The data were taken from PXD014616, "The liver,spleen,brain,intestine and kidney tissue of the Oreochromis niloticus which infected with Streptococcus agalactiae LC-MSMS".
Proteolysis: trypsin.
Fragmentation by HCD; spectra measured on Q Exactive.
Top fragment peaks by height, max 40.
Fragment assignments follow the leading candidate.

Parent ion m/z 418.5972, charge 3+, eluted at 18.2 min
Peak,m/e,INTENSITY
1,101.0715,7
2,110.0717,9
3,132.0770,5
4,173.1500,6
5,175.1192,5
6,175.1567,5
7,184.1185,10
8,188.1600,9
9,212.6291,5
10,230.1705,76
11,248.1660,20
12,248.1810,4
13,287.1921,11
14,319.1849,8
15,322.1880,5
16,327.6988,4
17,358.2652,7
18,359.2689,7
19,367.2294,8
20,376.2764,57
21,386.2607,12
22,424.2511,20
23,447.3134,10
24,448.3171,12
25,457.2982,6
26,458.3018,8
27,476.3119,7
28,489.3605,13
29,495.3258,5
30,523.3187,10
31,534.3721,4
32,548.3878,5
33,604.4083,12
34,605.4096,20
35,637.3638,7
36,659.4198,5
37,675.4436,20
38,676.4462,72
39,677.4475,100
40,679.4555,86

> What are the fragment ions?
whole tag 230.1705
y1 376.2764
b2 424.2511
y2 489.3605
b3 523.3187
b1++ 184.1185
H immonium 110.0717
b4++ 319.1849
b1 367.2294
b4 637.3638
y1-H2O 358.2652
Q immonium 101.0715
b2++ 212.6291
a3 495.3258

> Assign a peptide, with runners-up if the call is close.
(tmt)-HGVNQIK(tmt) (confident)

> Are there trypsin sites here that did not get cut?
No missed sites.

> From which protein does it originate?
Ribosomal protein L15 (RPL15, I3JVR4), residues 87 to 93.

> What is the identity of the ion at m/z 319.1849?
What appears at m/z 319.1849 is b4++, namely the first 4 residues (HGVN), charge 2+.

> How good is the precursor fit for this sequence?
Calculation gives m/z 418.5959, hence an error of +3.2 ppm.